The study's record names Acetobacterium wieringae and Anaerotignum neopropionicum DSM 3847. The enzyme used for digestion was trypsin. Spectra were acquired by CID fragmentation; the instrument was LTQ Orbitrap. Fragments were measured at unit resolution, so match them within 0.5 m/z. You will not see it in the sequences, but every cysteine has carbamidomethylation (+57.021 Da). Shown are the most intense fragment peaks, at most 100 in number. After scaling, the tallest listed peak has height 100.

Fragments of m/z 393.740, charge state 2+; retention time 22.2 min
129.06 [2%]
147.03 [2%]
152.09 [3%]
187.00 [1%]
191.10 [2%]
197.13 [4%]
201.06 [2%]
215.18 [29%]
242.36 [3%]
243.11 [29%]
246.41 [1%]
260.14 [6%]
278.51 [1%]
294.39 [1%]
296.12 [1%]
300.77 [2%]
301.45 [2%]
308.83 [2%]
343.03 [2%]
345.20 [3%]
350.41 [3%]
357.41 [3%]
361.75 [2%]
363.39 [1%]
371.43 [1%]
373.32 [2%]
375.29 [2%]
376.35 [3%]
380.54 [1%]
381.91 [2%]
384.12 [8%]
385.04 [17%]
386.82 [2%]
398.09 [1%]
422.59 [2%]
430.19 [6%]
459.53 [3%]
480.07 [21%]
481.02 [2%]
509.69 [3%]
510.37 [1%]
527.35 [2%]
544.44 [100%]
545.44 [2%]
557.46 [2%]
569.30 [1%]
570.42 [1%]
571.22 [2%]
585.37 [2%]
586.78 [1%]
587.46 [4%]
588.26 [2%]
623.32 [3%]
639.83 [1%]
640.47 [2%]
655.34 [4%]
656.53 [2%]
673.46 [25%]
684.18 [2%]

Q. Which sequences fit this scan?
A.
  LENGLLK (0.98)

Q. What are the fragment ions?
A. 147.03 -> y1, 215.18 -> a2, 243.11 -> b2, 260.14 -> y2, 357.41 -> b3, 373.32 -> y3, 385.04 -> precursor-H2O++, 544.44 -> y5, 545.44 -> y5 M+1, 623.32 -> b6-NH3, 655.34 -> y6-H2O, 673.46 -> y6

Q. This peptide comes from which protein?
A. Acid shock protein (CLNEO_09390, A0A136WH15, Anaerotignum neopropionicum), residues 125 to 131.

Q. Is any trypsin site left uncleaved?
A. Zero missed sites.